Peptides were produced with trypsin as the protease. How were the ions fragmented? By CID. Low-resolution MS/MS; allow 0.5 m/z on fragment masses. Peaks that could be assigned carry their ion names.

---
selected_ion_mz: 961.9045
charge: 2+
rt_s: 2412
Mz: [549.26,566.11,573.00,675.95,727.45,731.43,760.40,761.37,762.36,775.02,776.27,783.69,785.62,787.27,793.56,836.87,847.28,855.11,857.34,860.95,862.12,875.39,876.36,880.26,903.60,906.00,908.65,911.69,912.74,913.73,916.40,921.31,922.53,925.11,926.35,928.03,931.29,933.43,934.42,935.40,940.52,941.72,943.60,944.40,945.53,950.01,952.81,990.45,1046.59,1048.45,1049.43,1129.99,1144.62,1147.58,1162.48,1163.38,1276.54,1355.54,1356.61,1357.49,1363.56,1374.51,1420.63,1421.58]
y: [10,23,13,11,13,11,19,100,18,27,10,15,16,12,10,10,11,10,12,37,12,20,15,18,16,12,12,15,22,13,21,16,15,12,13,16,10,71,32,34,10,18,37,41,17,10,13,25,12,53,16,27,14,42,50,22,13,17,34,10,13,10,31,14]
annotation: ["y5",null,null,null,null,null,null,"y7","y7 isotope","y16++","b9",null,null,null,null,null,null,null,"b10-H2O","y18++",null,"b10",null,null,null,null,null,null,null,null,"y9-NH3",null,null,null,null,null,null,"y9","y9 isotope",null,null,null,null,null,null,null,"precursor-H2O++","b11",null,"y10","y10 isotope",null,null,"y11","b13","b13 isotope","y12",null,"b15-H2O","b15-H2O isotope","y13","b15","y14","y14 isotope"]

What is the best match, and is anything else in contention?
AMGDGAGSEVDGDPDLSSSR, probability 99%

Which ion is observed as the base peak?
Ion: y7. m/z: 761.37. Corresponds to the last 7 residues (PDLSSSR), charge 1+.